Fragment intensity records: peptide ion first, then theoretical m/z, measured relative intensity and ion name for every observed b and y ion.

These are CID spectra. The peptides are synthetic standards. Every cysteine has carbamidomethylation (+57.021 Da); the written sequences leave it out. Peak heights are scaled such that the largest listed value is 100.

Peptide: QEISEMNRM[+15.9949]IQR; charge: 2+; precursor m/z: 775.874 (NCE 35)
303.178 <14> y2
416.262 <18> y3
417.224 <2> y6(2+)
482.744 <1> y7(2+)
494.729 <5> b8(2+)
563.297 <2> y4
587.267 <100> b5
590.782 <1> y9(2+)
624.789 <2> b10(2+)
647.324 <1> y10(2+)
688.818 <3> b11(2+)
711.845 <3> y11(2+)
718.308 <44> b6
719.398 <15> y5
832.351 <1> b7
833.441 <5> y6
964.482 <15> y7
988.452 <1> b8
1135.487 <5> b9
1248.571 <6> b10
1376.630 <6> b11

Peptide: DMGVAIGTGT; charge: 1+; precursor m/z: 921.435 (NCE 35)
304.096 <2> b3
403.165 <3> b4
448.240 <23> y5
474.202 <23> b5
519.277 <22> y6
587.286 <100> b6
618.346 <2> y7
644.307 <25> b7
675.367 <7> y8
745.355 <69> b8
802.376 <39> b9
806.408 <5> y9

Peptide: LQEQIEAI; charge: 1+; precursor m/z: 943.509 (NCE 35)
371.193 <5> b3
499.251 <11> b4
573.324 <5> y5
612.335 <40> b5
702.367 <5> y6
741.378 <40> b6
812.415 <100> b7
830.425 <3> y7

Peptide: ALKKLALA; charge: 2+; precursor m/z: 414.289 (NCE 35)
185.128 <27> b2
203.139 <11> y2
274.176 <1> y3
277.705 <2> b5(2+)
313.223 <16> b3
322.229 <26> y6(2+)
369.765 <18> b7(2+)
378.771 <47> y7(2+)
387.260 <2> y4
441.318 <6> b4
515.355 <25> y5
554.402 <100> b5
625.440 <22> b6
643.450 <66> y6
738.524 <5> b7
756.534 <2> y7

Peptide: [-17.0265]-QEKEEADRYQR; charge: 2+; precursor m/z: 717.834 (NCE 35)
241.082 <3> b2
303.178 <8> y2
369.177 <12> b3
404.707 <13> y6(2+)
466.241 <65> y3
469.228 <37> y7(2+)
485.217 <2> b8(2+)
498.219 <23> b4
533.749 <13> y8(2+)
566.749 <2> b9(2+)
597.797 <73> y9(2+)
622.342 <100> y4
627.262 <15> b5
630.778 <10> b10(2+)
698.299 <6> b6
737.369 <2> y5
808.406 <12> y6
813.326 <63> b7
937.449 <7> y7
969.427 <13> b8
1132.491 <6> b9
1260.549 <32> b10

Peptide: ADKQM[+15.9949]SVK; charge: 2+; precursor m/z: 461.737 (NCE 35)
147.113 <8> y1
187.071 <2> b2
246.181 <3> y2
315.166 <9> b3
333.213 <7> y3
339.150 <2> b6(2+)
368.705 <100> y6(2+)
388.684 <2> b7(2+)
426.218 <29> y7(2+)
443.225 <29> b4
480.249 <9> y4
590.260 <12> b5
608.307 <28> y5
677.292 <3> b6
736.402 <7> y6
776.361 <14> b7

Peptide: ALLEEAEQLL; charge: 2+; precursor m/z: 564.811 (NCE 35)
185.128 <5> b2
245.186 <29> y2
298.213 <12> b3
373.245 <38> y3
427.255 <24> b4
502.287 <41> y4
556.298 <62> b5
573.324 <10> y5
627.335 <55> b6
702.367 <29> y6
756.377 <62> b7
831.409 <16> y7
884.436 <93> b8
944.494 <3> y8
997.520 <100> b9

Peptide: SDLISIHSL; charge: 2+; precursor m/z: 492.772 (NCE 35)
203.066 <6> b2
219.134 <5> y2
316.150 <32> b3
356.193 <13> y3
383.708 <2> b7(2+)
391.742 <11> y7(2+)
427.224 <11> b8(2+)
429.234 <48> b4
469.277 <18> y4
516.266 <7> b5
556.309 <100> y5
629.350 <4> b6
669.393 <36> y6
766.409 <6> b7
782.477 <17> y7
853.441 <3> b8

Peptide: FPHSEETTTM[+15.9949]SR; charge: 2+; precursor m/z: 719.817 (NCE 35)
364.156 <1> b6(2+)
382.187 <1> b3
589.245 <28> b10(2+)
598.262 <100> b5
611.282 <1> y5
646.283 <4> y11(2+)
712.329 <2> y6
841.372 <2> y7
970.415 <4> y8
1057.447 <6> y9
1194.505 <2> y10

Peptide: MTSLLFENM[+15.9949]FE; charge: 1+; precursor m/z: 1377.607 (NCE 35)
442.164 <2> y3
546.296 <4> b5
556.207 <18> y4
685.250 <36> y5
693.364 <10> b6
822.407 <17> b7
832.318 <100> y6
936.450 <18> b8
945.402 <51> y7
1058.486 <22> y8
1083.485 <87> b9
1145.518 <33> y9
1230.553 <89> b10
1246.566 <6> y10